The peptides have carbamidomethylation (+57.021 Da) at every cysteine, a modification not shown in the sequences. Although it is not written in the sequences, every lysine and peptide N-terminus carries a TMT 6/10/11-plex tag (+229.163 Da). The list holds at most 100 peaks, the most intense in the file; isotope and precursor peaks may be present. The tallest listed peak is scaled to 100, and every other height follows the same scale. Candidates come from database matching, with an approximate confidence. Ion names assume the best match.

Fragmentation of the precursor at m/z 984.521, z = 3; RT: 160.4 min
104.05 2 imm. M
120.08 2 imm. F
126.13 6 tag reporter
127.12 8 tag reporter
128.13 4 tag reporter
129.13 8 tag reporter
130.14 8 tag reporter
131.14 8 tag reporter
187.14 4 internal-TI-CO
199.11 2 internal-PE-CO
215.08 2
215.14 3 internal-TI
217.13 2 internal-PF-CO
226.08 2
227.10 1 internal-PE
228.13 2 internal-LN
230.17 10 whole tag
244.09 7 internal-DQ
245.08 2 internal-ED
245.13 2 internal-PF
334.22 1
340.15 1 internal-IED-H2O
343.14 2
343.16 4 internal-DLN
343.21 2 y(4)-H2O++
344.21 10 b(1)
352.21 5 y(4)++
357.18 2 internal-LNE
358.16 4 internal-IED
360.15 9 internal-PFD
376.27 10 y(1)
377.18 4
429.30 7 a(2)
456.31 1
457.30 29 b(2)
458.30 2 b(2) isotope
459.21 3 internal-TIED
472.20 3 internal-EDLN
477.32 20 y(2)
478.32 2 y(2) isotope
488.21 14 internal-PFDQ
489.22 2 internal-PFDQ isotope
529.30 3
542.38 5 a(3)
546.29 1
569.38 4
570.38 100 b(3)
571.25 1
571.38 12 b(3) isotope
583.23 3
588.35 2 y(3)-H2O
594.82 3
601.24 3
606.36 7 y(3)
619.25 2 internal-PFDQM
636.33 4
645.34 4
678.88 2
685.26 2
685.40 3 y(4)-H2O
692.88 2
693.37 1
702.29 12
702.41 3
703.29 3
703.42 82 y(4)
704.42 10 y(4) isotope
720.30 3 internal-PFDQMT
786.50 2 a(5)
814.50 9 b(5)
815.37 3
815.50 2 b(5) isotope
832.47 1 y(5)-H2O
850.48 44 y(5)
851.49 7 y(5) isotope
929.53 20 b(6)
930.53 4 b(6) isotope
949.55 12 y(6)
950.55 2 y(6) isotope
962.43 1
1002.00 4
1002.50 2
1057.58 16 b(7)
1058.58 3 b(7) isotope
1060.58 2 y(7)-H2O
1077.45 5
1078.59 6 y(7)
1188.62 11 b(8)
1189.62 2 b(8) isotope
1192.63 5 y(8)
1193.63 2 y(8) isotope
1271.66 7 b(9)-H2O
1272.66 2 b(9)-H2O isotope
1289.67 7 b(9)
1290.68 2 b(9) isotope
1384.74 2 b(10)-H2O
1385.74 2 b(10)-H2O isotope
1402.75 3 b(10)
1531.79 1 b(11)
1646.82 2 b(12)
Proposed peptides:
1) NIIPFDQMTIEDLNEVFPETK: 0.99
Modified residues: only the fixed ones
Monoisotopic mass: 2950.5404 Da
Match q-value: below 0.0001
Precursor neutral mass: 2950.541 Da
Order taken from the database: P4-F5

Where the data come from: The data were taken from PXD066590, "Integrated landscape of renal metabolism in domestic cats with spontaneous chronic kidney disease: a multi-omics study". The sample was sourced from Felis catus. Sample conditions: material: kidney cortex. Proteins were digested with trypsin. Analysis was carried out on Orbitrap Fusion Lumos.